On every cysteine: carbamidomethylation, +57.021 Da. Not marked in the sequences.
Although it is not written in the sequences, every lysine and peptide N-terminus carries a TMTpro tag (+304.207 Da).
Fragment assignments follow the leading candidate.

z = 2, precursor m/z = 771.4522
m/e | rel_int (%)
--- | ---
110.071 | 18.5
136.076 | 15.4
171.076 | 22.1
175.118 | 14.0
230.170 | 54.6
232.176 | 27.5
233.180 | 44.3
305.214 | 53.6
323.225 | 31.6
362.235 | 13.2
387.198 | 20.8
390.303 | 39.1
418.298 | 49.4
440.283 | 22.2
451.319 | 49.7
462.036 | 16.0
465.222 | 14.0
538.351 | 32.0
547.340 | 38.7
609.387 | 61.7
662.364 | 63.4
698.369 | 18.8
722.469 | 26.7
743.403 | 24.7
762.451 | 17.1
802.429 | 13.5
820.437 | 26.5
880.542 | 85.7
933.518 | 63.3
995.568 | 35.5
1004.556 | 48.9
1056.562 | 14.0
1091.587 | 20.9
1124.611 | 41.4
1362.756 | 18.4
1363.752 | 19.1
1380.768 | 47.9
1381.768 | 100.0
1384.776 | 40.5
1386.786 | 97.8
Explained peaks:
451.319: y1+
538.351: y2+
609.387: y3+
722.469: y4+
880.542: y6+
995.568: y7+
1124.611: y8+
418.298: b1+
547.340: b2+
662.364: b3+
820.437: b5+
933.518: b6+
1004.556: b7+
1091.587: b8+
802.429: b5-H2O+
390.303: a1+
762.451: parent-H2O++
305.214: intact tag
Candidates, best first:
1) IEDGTLASK 99%
Modified residues: only the fixed ones | Chemical formula: C55[13C]14H118N12[15N]4O22 | Share of listed intensity explained: 52% | Bond coverage: 7 of 8 | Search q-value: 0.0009 | Protein match: Apolipoprotein B-100 (APOB, P04114) | Position in protein: 3936-3944 | Measured neutral mass: 1540.890 Da

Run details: In terms of species, the sample is from Homo sapiens. Protease for the digest: trypsin. Precursors were fragmented using HCD; instrument: Orbitrap Exploris 480.